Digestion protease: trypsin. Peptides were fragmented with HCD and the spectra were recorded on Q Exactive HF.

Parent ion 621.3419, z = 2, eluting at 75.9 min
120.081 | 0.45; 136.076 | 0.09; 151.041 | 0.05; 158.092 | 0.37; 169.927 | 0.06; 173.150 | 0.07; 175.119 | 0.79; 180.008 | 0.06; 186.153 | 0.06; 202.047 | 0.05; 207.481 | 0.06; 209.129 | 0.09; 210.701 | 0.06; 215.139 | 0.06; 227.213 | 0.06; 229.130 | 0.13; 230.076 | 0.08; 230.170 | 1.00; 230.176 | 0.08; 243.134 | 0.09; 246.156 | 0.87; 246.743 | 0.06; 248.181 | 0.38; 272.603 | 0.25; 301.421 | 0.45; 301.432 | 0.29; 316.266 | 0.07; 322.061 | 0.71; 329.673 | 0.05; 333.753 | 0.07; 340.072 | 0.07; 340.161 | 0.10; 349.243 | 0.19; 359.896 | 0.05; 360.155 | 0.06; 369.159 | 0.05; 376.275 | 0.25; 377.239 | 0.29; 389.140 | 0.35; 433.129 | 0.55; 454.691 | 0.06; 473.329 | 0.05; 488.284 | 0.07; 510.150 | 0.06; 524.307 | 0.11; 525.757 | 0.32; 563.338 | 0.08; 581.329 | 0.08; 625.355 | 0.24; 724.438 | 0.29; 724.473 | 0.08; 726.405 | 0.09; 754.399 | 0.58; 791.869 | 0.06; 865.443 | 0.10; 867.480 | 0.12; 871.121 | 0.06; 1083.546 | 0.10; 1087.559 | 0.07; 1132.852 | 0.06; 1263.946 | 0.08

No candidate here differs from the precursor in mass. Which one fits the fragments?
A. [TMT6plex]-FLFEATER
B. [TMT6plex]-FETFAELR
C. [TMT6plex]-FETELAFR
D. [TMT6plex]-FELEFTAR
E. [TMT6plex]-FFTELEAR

Answer: E

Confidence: firm, 99%
Labelled peaks: y1 at 175.119 | y2 at 246.156 | y4 at 488.284 | y7 at 865.443 | b1 at 377.239 | b2 at 524.307 | b3 at 625.355 | b4 at 754.399 | b5 at 867.480 | y1-NH3 at 158.092 | y2-NH3 at 229.130 | a1 at 349.243 | a4 at 726.405 | immonium F at 120.081 | cleaved tag at 230.170